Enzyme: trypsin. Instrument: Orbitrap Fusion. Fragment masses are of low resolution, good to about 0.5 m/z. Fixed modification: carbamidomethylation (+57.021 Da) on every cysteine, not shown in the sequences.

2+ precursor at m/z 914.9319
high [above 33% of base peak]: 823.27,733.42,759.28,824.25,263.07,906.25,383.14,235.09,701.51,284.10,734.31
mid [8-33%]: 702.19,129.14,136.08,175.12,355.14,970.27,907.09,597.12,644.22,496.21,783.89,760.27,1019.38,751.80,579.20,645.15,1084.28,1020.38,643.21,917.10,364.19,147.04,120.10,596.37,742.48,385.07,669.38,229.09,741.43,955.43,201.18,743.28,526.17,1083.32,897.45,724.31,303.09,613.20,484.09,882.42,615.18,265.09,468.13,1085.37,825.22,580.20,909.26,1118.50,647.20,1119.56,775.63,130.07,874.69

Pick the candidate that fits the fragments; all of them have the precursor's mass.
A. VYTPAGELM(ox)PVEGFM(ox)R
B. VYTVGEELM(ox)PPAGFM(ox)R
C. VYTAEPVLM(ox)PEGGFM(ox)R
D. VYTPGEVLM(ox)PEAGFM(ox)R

Pick D, VYTPGEVLM(ox)PEAGFM(ox)R.

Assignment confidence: 99%
Fragment annotation:
- 120.10: immonium F
- 136.08: immonium Y
- 175.12: y1
- 235.09: a2
- 263.07: b2
- 364.19: b3
- 526.17: y4
- 579.20: y5-H2O
- 597.12: y5
- 647.20: b6
- 733.42: y13++
- 783.89: y14++
- 823.27: y7
- 824.25: y7 isotope
- 906.25: precursor-H2O++
- 970.27: y8
- 1083.32: y9